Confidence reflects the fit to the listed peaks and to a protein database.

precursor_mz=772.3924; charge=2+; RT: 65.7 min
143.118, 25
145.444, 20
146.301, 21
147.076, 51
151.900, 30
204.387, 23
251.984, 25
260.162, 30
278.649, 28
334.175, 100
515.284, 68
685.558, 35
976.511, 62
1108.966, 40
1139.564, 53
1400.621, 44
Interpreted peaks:
- y1 +Q, 147.076
- y2 +I, 260.162
- y5 +PSA, 515.284
- y9, 976.511
- y10 +Y, 1139.564
- b3 +GIY, 334.175
- a2, 143.118
Candidates:
* GIYAYGFEKPSAIQ	90%
PTMs: none; Formula: C73H106N16O21; Calculated monoisotopic mass: 1542.7718 Da; Share of listed intensity explained: 59%; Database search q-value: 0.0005; Precursor neutral mass: 1542.770 Da; Cleavage: one end was not made by the enzyme; Order not fixed by the main ion series: G1-Y3, G6-K9, P10-A12

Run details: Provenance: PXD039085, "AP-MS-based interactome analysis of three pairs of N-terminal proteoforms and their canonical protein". The sample was obtained from Homo sapiens. Experimental condition: strain: HEK293T; material: cells (anti-FLAG pull-down from lysate); treatment: bait EIF4A1-FLAG canonical (full-length). Digestion of the proteins employed trypsin. Which instrument and fragmentation? Q Exactive HF and HCD.